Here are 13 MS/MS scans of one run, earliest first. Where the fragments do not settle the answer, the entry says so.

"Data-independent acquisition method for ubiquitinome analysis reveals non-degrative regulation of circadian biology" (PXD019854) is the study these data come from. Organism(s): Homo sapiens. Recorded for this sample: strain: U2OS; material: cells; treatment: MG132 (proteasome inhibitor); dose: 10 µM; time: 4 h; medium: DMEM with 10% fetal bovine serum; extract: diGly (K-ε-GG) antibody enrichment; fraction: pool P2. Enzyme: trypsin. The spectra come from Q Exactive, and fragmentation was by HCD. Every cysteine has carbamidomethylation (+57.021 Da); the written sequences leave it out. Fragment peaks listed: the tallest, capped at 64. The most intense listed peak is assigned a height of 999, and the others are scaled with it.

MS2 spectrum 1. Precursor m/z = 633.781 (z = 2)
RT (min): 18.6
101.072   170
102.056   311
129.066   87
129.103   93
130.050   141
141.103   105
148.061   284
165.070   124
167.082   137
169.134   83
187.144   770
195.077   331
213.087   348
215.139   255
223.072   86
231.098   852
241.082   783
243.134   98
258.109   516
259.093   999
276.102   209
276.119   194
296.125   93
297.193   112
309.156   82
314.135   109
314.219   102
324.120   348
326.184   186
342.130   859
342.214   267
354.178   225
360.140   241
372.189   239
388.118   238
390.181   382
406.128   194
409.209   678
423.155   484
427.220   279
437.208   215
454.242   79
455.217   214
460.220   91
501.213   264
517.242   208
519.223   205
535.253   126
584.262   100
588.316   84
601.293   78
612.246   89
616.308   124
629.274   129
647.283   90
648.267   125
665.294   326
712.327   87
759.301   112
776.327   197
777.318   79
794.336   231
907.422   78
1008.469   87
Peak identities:
101.072  imm. Q
102.056  a1
130.050  y1-H2O
148.061  y1
187.144  int. TI-CO
215.139  int. TI
231.098  a2
241.082  b2-H2O
243.134  int. IE
258.109  y2-H2O
259.093  b2
276.102  int. M(ox)Q
276.119  y2
342.130  b3-H2O
354.178  int. EK(gg)-H2O
360.140  b3
372.189  int. EK(gg)
390.181  int. K(gg)M(ox)
406.128  y3-NH3
423.155  y3
455.217  b4-H2O
501.213  int. EK(gg)M(ox)-H2O
519.223  int. EK(gg)M(ox)
584.262  b5-H2O
601.293  y4-CH4SO
647.283  y4-H2O
648.267  y4-NH3
665.294  y4
776.327  y5-H2O
794.336  y5
907.422  y6
1008.469  y7
Best candidate: EETIEK(gg)M(ox)QE
Estimated probability: 99%
Other contenders: none found
Bond coverage: 7 of 8
Species: Homo sapiens

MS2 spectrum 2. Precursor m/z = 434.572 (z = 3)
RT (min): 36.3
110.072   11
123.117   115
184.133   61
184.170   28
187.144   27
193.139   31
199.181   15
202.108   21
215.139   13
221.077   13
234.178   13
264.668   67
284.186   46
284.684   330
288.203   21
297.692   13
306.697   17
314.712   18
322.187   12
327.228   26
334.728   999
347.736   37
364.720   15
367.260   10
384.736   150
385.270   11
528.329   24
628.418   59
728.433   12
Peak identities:
199.181  a2
288.203  y2
Best candidate: ILVGNK(gg)CDLR
Estimated probability: 60%
Other contenders: none found

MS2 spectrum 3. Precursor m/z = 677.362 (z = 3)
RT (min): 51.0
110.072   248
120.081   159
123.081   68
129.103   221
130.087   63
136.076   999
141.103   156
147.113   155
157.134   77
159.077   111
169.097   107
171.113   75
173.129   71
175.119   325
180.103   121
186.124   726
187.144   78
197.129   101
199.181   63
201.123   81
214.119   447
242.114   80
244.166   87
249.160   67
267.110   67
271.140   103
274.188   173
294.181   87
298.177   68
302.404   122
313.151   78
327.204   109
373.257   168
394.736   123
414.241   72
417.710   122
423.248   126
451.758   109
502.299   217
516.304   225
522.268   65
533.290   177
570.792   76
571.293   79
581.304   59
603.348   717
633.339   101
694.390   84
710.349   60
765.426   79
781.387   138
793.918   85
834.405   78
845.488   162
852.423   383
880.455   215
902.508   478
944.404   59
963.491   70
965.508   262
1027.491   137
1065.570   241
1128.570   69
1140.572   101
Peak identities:
110.072  imm. H
136.076  imm. Y
159.077  b2
175.119  y1
242.114  b3-H2O
267.110  int. HE
274.188  y2
313.151  b4-H2O
373.257  y3
414.241  y6-H2O 2+
417.710  b9-H2O 2+
423.248  y6 2+
451.758  y7 2+
502.299  y4
533.290  y8 2+
581.304  b6
603.348  y5
710.349  b7
781.387  b8
793.918  y13 2+
834.405  b9-H2O
845.488  y6
852.423  b9
902.508  y7
965.508  b10
1065.570  y8
1128.570  b11
Best candidate: TGTALHEAALYGK(gg)TEVVR
Estimated probability: 99%
Other contenders: none found
Bond coverage: 14 of 17
Species: Homo sapiens

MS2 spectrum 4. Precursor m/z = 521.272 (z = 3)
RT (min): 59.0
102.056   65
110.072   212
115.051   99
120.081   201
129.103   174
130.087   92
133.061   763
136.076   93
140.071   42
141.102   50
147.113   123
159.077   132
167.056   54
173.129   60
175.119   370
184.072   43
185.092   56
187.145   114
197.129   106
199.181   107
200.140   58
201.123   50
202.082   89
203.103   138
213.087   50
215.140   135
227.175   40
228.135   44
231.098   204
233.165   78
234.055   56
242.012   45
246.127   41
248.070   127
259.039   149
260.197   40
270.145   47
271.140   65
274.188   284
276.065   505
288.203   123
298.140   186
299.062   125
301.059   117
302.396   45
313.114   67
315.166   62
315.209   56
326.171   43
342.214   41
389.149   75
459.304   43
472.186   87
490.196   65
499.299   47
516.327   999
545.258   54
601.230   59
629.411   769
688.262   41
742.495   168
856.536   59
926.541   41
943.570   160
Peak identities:
102.056  imm. E
175.119  y1
184.072  int. SN-H2O
187.145  int. LT-CO
197.129  int. LT-H2O
199.181  int. LI-CO
200.140  int. NL-CO
202.082  int. SN
203.103  int. TE-CO
213.087  int. TE-H2O
215.140  int. LT
227.175  int. LI
228.135  int. NL
231.098  int. TE
248.070  a2
274.188  y2
276.065  b2
315.166  int. SNL
315.209  y4 2+
342.214  int. K(gg)V
389.149  b3
472.186  b4-H2O
490.196  b4
499.299  y3-NH3
516.327  y3
601.230  b5-H2O
629.411  y4
688.262  b6-H2O
742.495  y5
856.536  y6
926.541  y7-NH3
943.570  y7
Best candidate: DCLTESNLIK(gg)VR
Estimated probability: 99%
Other contenders: none found
Bond coverage: 10 of 11
Species: Homo sapiens

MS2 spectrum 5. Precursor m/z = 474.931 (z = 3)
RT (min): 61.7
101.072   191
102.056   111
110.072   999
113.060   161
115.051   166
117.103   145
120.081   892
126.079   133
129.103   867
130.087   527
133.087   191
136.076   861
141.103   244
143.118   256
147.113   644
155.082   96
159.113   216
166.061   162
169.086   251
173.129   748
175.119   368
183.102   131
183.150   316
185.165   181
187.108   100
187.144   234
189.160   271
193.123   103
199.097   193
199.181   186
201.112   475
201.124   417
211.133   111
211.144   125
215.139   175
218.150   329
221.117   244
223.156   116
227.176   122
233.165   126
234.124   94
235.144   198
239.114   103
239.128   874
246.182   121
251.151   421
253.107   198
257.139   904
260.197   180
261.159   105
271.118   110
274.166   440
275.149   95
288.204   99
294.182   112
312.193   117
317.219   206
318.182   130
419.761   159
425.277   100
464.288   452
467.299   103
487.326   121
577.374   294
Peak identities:
120.081  imm. F
129.103  y1-H2O
130.087  y1-NH3
147.113  y1
159.113  y3 2+
260.197  y2
317.219  y3
464.288  y4
577.374  y5
Best candidate: VCK(gg)ASSVIFGLK
Estimated probability: 90%
Other contenders: none found
Bond coverage: 5 of 11
Species: Homo sapiens

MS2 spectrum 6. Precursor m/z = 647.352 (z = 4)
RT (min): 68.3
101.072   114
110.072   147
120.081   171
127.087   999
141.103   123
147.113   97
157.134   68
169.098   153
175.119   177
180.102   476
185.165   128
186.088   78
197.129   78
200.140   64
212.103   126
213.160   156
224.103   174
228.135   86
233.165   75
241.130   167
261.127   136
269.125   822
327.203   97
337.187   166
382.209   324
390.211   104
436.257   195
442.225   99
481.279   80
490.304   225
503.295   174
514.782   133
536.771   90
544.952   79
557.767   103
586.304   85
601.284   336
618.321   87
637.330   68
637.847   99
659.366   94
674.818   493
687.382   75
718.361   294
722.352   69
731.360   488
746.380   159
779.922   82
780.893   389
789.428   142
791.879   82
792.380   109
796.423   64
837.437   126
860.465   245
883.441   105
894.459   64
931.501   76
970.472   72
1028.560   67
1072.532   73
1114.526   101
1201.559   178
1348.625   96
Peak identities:
101.072  imm. Q
110.072  imm. H
120.081  imm. F
147.113  y1
197.129  y3 2+
212.103  b2
490.304  y4
514.782  y10 2+
637.847  b11 2+
687.382  b12 2+
779.922  b14 2+
789.428  y7
860.465  y8
931.501  y9
1028.560  y10
Best candidate: NPTGGK(gg)LHIIEVGQPAAGNQPFVK
Estimated probability: 90%
Other contenders: none found
Bond coverage: 10 of 23
Species: Homo sapiens

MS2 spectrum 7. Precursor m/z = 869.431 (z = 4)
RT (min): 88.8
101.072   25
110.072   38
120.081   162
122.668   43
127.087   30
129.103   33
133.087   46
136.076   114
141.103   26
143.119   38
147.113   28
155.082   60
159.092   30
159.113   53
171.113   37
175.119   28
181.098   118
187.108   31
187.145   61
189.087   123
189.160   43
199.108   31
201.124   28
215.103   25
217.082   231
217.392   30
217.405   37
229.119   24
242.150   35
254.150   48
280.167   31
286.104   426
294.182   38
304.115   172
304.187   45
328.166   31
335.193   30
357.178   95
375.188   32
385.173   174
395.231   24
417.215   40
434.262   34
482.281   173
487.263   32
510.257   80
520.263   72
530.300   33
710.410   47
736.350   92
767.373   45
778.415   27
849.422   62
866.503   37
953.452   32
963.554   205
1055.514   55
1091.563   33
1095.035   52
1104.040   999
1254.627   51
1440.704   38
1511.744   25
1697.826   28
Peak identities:
101.072  imm. Q
120.081  imm. F
129.103  y1-H2O
136.076  imm. Y
147.113  y1
187.108  a2
215.103  b2
335.193  y3
434.262  y4
482.281  y9 2+
710.410  y6
866.503  y8
963.554  y9
Best candidate: VDIQTEDLEDGTCK(gg)VSYFPTVPGVYIVSTK
Estimated probability: 60%
Other contenders: none found

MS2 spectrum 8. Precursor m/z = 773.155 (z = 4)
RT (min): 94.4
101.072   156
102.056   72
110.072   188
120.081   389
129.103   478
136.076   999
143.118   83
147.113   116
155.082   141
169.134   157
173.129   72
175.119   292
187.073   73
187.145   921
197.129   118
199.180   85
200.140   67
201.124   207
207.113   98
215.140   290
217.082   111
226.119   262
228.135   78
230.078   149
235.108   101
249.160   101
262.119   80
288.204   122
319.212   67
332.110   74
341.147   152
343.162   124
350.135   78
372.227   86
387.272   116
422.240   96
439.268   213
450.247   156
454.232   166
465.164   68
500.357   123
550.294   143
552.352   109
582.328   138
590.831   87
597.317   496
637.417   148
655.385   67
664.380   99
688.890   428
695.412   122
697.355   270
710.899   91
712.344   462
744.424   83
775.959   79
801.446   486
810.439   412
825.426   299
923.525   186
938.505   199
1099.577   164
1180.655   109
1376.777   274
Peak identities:
102.056  imm. E
120.081  imm. F
136.076  imm. Y
155.082  int. PG
169.134  int. PV-CO
175.119  y1
187.073  int. AD
197.129  int. PV
200.140  int. NI-CO
201.124  a2
207.113  int. YA-CO
217.082  int. DT
226.119  int. PGA
228.135  int. NI
235.108  int. YA
332.110  int. DDT
341.147  int. PEN
350.135  int. YAD
422.240  int. PGAPV
439.268  int. PVK(gg)
450.247  y4
454.232  int. PENI
465.164  int. YADD
552.352  int. PVK(gg)I
590.831  y9 2+
597.317  y5
664.380  int. PGAPVK(gg)
688.890  y11 2+
697.355  b6
712.344  y6
801.446  y14 2+
810.439  b7
825.426  y7
923.525  b8
938.505  y8
1180.655  y9
1376.777  y11
Best candidate: DLKPENILYADDTPGAPVK(gg)IIDFGFAR
Estimated probability: 90%
Other contenders: none found
Bond coverage: 12 of 26
Species: Homo sapiens

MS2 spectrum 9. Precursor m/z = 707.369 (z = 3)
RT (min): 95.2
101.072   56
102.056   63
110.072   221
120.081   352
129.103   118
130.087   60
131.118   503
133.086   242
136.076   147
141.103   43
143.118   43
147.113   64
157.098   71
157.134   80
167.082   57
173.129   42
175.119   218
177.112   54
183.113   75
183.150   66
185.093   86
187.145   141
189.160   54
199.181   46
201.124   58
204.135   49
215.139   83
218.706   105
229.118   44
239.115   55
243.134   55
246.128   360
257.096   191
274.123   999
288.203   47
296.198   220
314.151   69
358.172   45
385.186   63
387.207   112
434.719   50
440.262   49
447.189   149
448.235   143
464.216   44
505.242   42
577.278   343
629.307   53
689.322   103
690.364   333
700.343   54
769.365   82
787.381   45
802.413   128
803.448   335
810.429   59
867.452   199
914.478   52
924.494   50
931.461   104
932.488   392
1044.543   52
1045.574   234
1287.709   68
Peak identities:
102.056  imm. E
120.081  imm. F
157.098  int. PS-CO
167.082  int. PS-H2O
175.119  y1
185.093  int. PS
215.139  int. LE-CO
243.134  int. LE
246.128  a2
274.123  b2
288.203  y2
358.172  int. DK(gg)
387.207  b3
447.189  int. PSFD
448.235  y3
505.242  int. FDK(gg)
577.278  y4
689.322  int. PSFDK(gg)
690.364  y5
802.413  int. PSFDK(gg)L
803.448  y6
867.452  y13 2+
914.478  y7-H2O
932.488  y7
1045.574  y8
1287.709  y9
Best candidate: LCLPSFDK(gg)LELLECIR
Estimated probability: 99%
Other contenders: none found
Bond coverage: 11 of 15
Species: Homo sapiens

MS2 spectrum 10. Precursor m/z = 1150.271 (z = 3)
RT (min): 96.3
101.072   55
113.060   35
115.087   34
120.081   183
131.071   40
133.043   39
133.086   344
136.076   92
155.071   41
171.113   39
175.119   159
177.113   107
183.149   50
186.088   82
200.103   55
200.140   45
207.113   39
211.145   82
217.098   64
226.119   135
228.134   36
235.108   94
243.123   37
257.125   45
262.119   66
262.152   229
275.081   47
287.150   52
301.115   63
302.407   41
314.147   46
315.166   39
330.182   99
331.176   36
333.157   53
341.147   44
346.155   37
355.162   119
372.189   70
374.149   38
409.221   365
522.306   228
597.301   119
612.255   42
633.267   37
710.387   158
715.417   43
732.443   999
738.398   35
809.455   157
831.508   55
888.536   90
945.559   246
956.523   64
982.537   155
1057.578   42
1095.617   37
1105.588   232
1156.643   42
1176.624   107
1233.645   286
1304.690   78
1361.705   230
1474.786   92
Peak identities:
101.072  imm. Q
120.081  imm. F
133.043  imm. C(cam)
171.113  int. LG
175.119  y1
183.149  int. LP-CO
186.088  int. NA
200.103  int. AQ
207.113  a2
211.145  int. LP
217.098  b2-H2O
226.119  int. PQ
235.108  b2
257.125  int. AQG
262.119  int. FN
262.152  y2
275.081  int. CGG
301.115  int. QGD
314.147  int. NAQ
330.182  b3-H2O
333.157  int. FNA
355.162  int. PQE
372.189  int. EK(gg)
374.149  int. CGGV
409.221  y3
522.306  y4
597.301  int. PQEK(gg)
710.387  int. PQEK(gg)I
715.417  y6-NH3
732.443  y6
809.455  int. PQEK(gg)IV
831.508  y7
888.536  y8
945.559  y9
1057.578  b8
1105.588  y10
1156.643  b9
1176.624  y11
1233.645  y12
1304.690  y13
1361.705  y14
1474.786  y15
Best candidate: FSLPQEK(gg)IVFNAQGDSVLGAGACGGVPIIFSR
Estimated probability: 90%
Other contenders: none found
Bond coverage: 17 of 31
Species: Homo sapiens

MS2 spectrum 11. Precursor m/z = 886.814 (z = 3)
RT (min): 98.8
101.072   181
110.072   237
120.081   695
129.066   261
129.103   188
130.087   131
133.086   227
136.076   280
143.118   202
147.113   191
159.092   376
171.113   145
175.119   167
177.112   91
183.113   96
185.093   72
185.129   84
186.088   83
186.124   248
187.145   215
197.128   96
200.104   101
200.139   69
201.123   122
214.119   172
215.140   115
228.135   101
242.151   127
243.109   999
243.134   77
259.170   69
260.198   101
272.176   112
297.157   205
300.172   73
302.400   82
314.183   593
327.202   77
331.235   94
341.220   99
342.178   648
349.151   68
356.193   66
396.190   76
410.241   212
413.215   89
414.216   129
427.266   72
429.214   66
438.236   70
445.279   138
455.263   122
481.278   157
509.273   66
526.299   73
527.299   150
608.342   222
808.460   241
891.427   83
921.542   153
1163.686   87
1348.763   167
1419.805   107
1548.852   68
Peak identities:
101.072  a2
129.066  b2
129.103  y1-H2O
130.087  y1-NH3
136.076  imm. Y
147.113  y1
159.092  imm. W
183.113  int. LS-H2O
185.129  int. IA
186.088  int. AN
186.124  int. NV-CO
201.123  int. LS
214.119  int. NV
215.140  int. LE-CO
228.135  int. AGV
242.151  int. IAG
243.109  b3
243.134  int. LE
260.198  y2
272.176  int. WL-CO
300.172  int. WL
314.183  a4
327.202  int. NVI
331.235  y3
341.220  int. VIAG
342.178  b4
349.151  int. YNA
414.216  int. AGVW
427.266  y4-H2O
429.214  int. WLE
438.236  b5-NH3
445.279  y4
455.263  b5
509.273  b6-NH3
526.299  b6
608.342  y5
808.460  y7
921.542  y8
1163.686  y9
1348.763  y11
1419.805  y12
1548.852  y13
Best candidate: GANVIAGVWLEEAGQK(gg)LSIYNALK
Estimated probability: 99%
Other contenders: none found
Bond coverage: 16 of 23
Species: Homo sapiens

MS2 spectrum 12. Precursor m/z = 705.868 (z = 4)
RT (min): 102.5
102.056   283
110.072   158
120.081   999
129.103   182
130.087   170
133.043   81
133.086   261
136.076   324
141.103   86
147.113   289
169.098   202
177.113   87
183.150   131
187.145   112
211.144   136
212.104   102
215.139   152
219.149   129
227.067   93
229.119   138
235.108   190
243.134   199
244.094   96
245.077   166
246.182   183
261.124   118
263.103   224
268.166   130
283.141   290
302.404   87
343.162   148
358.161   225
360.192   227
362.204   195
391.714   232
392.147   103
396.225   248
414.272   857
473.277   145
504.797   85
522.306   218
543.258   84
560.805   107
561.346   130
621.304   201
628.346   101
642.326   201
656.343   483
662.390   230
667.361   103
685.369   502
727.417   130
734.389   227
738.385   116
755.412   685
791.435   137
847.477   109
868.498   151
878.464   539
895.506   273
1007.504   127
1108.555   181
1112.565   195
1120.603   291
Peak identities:
102.056  imm. E
120.081  imm. F
129.103  y1-H2O
130.087  y1-NH3
136.076  imm. Y
141.103  int. AP-CO
147.113  y1
169.098  int. AP
183.150  a2
211.144  b2
212.104  int. PN
215.139  int. LE-CO
227.067  int. ED-H2O
229.119  int. VE
235.108  int. DF-CO
243.134  int. LE
244.094  int. EN
245.077  int. ED
246.182  y2
261.124  int. PY
263.103  int. DF
268.166  int. PAV
283.141  int. PNA
343.162  int. VEN
358.161  int. LED
360.192  int. PYV
392.147  int. EDF
396.225  b4
414.272  y4
473.277  int. PYVL
543.258  int. PNAPY
560.805  y9 2+
561.346  y5
628.346  a6
642.326  int. PNAPYV
656.343  b6
662.390  y6
667.361  y11 2+
727.417  a7
738.385  b7-NH3
755.412  b7
791.435  y7
868.498  b8
878.464  y8
1112.565  b10
1120.603  y9
Best candidate: IPNAPYVLEDFVENVK(gg)SETFPAVK
Estimated probability: 99%
Other contenders: none found
Bond coverage: 15 of 23
Species: Homo sapiens
Likely co-fragmented peptide: HSLALYPLITCLLCVSQK/3 at m/z 706.05, with y3 362.204, b5 522.306, y5 621.304, b6 685.369, y6 734.389, y7 847.477, b8 895.506, y8 1007.504, y9 1108.555

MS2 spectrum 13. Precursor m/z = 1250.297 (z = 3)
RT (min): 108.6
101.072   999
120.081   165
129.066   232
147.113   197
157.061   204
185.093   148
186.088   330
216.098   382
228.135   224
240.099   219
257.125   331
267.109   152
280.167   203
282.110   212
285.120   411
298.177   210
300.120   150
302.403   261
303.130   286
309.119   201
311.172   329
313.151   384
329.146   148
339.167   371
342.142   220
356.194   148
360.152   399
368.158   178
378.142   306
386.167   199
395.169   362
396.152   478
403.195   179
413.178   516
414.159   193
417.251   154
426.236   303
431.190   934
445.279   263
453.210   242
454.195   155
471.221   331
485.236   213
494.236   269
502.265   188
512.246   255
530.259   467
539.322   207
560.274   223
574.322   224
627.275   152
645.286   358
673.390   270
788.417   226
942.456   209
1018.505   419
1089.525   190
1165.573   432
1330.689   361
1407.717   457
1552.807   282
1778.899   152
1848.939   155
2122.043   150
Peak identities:
101.072  imm. Q
120.081  imm. F
129.066  int. GA
147.113  y1
157.061  b2-H2O
185.093  int. PS
186.088  int. QG
216.098  int. SQ
228.135  int. GAV
257.125  int. QGA
280.167  int. PSL-H2O
282.110  int. DPS-H2O
285.120  b3-H2O
298.177  int. PSL
300.120  int. DPS
303.130  b3
313.151  int. PSQ
329.146  int. AEQ
342.142  b4-H2O
356.194  int. QGAV
360.152  b4
403.195  a5
413.178  b5-H2O
414.159  b5-NH3
426.236  int. PSQI
431.190  b5
445.279  y4
502.265  a6
512.246  b6-H2O
530.259  b6
539.322  int. PSQIL
574.322  y5
627.275  b7-H2O
645.286  b7
673.390  y6
788.417  y7
942.456  b10
1018.505  y9
1089.525  b11
1165.573  y10
1330.689  y22 2+
1407.717  y11
1552.807  y26 2+
1778.899  y31-H2O 2+
1848.939  y15
2122.043  y17
Best candidate: SSQGAVDPSLFPSQILCLAEQIK(gg)FTEDVENAIK
Estimated probability: 99%
Other contenders: none found
Bond coverage: 17 of 32
Species: Homo sapiens